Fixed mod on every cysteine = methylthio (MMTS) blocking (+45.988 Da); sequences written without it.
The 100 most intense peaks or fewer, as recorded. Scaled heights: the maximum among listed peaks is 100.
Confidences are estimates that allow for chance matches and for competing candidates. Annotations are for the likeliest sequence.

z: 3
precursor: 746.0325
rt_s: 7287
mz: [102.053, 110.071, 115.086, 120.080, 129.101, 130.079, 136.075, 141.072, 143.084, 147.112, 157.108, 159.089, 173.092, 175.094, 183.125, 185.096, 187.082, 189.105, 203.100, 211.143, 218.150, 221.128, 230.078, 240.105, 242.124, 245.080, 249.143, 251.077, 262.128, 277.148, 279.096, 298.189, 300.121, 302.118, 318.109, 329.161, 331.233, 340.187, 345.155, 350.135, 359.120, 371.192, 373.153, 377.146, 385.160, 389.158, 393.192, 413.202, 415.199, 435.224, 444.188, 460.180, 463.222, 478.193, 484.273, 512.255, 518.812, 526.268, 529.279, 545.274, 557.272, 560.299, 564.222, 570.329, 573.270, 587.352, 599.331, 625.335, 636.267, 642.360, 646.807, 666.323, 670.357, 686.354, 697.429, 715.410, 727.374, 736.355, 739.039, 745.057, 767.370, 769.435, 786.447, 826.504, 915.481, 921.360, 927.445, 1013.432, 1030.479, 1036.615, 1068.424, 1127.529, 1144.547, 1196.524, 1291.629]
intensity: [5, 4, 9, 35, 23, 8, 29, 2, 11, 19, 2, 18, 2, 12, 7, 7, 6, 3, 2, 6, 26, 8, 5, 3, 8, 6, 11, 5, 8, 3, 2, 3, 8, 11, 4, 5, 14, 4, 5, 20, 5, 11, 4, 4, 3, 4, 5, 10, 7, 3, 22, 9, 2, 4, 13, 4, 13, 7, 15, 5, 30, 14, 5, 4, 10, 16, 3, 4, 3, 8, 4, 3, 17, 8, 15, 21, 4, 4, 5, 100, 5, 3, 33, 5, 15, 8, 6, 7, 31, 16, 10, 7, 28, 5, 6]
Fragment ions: 120.080 is imm(F) | 786.447 is y7 | 1144.547 is y10 | 218.150 is y2 | 129.101 is y1-H2O | 715.410 is y6 | 147.112 is y1 | 159.089 is imm(W) | 587.352 is y5 | 915.481 is y8 | 331.233 is y3 | 143.084 is b2 | 573.270 is b5 | 460.180 is b4 | 115.086 is a2 | 686.354 is b6 | 1127.529 is y10-NH3 | 927.445 is b9-H2O | 1291.629 is y11 | 767.370 is y14-NH3²⁺ | 345.155 is b3 | 545.274 is a5 | 359.120 is int. NDE | 570.329 is y5-NH3 | 478.193 is int. TFND | 377.146 is int. FND | 769.435 is y7-NH3
Best match: AAW[+15.9949]DLLGTTFNDEAQQQLAK
Confidence: 25%
Observed mass: 2235.076 Da

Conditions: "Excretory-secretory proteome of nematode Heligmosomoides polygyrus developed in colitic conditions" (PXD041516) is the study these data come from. Material from Heligmosomoides polygyrus bakeri was analysed. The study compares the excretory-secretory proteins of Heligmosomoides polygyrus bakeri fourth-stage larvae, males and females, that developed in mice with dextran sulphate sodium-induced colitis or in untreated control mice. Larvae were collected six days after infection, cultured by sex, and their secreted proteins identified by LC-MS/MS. The sample: material: excretory-secretory products; time: L4 stage (6 days post infection). enzyme=trypsin. Run on LTQ Orbitrap Elite.